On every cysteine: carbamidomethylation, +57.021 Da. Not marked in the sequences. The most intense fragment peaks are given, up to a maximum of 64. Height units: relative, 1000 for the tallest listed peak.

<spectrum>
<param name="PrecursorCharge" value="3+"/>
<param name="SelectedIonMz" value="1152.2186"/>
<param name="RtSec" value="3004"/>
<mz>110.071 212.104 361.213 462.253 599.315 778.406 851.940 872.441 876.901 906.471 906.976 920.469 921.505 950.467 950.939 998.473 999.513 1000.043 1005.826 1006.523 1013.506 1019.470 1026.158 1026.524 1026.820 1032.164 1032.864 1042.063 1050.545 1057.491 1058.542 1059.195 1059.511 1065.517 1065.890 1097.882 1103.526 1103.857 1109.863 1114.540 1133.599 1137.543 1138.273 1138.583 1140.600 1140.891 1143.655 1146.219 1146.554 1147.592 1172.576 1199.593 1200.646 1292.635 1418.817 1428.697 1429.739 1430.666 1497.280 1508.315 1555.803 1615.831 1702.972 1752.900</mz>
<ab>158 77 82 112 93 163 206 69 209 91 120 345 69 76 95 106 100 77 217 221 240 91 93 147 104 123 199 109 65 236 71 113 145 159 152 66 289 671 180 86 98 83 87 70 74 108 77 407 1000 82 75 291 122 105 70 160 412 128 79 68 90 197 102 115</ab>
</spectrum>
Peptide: GGPLDGTYRLIQFHFHWGSLDGQGSEHTVDK
Assignment confidence: 90%
Modifications: none
Elemental formula: C155H224N44O47
Calculated monoisotopic mass: 3453.6491 Da
Intensity explained: 37%
Cleavages seen: 9 of 30
Protein's organism: Homo sapiens
Observed mass: 3453.634 Da
Residues the ladder does not order: G1-P3, L4-H14, G18-D21, G22-E26, V29-K31
Interpreted peaks:
y3	361.21
y4	462.25
y5	599.32
y10	1057.49
y16²⁺	876.90
b3	212.10
b14	1555.80
b14²⁺	778.41
b15²⁺	851.94
b16²⁺	920.47
b17²⁺	1013.51
b21²⁺	1199.59
parent-H2O³⁺	1146.22
parent-NH3³⁺	1146.55
Imm-H	110.07

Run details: Species sampled: Homo sapiens. Protein cleavage by trypsin. Acquired with HCD fragmentation.